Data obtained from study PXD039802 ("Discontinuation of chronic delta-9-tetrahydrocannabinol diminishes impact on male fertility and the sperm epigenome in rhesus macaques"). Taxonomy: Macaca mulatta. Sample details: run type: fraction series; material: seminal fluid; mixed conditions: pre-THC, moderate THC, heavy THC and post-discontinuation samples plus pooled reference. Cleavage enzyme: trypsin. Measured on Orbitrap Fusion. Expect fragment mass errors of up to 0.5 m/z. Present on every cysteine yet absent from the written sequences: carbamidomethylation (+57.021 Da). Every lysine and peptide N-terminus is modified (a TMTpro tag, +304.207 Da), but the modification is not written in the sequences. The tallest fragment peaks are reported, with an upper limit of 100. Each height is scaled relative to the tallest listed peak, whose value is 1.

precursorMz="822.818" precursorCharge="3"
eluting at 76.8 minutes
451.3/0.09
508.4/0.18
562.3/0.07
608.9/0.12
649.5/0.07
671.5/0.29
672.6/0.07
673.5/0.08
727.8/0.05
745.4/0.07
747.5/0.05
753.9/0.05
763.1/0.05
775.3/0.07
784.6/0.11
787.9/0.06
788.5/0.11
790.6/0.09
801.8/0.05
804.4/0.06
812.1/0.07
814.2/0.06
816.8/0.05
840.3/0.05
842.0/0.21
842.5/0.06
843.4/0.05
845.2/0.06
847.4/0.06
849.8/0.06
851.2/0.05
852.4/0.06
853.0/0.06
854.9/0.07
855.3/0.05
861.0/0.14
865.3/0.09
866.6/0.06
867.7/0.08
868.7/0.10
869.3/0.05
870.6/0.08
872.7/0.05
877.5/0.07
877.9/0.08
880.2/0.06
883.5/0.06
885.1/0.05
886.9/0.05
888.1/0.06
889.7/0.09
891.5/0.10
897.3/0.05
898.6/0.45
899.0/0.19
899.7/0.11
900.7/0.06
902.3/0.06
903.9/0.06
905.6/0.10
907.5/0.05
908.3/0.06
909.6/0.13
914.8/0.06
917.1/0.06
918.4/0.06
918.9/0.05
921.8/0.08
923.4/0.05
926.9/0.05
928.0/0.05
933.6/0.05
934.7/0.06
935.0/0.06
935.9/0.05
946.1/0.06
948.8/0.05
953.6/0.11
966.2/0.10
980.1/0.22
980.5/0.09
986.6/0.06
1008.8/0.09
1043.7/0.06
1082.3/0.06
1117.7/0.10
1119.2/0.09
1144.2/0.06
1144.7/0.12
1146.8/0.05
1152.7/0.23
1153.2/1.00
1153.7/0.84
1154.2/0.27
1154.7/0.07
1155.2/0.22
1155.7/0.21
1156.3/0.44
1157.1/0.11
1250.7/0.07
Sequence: GSISIQ[Deamidated]TEEKIYGK (prob. 0.95)
Mods: deamidation on Q6
Share of listed intensity explained: 24%
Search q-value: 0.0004
Measured neutral mass: 2465.432 Da
Residues whose order the peaks leave open: G1-I3, I5-Q6, T7-E9
Matched peaks:
- 451.3: y1
- 508.4: y2
- 671.5: y3
- 784.6: y4
- 608.9: y5++
- 788.5: y8++
- 909.6: y10++
- 562.3: b3
- 649.5: b4
- 891.5: b6
- 1250.7: b9
- 842.0: b10++
- 898.6: b11++
- 980.1: b12++
- 1008.8: b13++
- 889.7: b11-H2O++
- 673.5: y6++ or y12+++
- 672.6: y3 M+1